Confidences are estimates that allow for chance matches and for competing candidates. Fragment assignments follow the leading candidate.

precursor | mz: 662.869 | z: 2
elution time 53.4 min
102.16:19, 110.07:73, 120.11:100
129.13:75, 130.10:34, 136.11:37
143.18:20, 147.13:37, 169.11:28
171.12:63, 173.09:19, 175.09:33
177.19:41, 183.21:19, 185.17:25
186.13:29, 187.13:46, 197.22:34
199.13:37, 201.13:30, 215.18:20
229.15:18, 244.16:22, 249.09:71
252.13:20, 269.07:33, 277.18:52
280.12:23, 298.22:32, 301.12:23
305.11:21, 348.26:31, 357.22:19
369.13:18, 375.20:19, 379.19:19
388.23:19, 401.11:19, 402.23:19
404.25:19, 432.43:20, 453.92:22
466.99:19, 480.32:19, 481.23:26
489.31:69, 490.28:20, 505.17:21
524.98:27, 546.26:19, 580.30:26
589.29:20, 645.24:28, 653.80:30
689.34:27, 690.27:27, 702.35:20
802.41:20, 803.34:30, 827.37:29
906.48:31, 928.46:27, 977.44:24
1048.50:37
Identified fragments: 129.13 y1-H2O, 147.13 y1, 249.09 a2, 277.18 b2, 305.11 y3, 348.26 b3, 401.11 b4-H2O, 404.25 y4, 453.92 y8 2+, 489.31 y9 2+, 524.98 y10 2+, 653.80 prec-H2O 2+, 702.35 y6, 906.48 y8, 977.44 y9, 1048.50 y10
Leading candidate: FEAAGFK[+57.0215]IVGTK 0.70; or something else 0.30
Neutral mass: 1323.723 Da

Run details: Material from Salmonella phage SPN3US was analysed. Recorded for this sample: material: cells; medium: M9CA medium with glucose. The sample was digested using trypsin. The mass spectrometer used for acquisition was Orbitrap Fusion Lumos. Expect fragment mass errors of up to 0.5 m/z.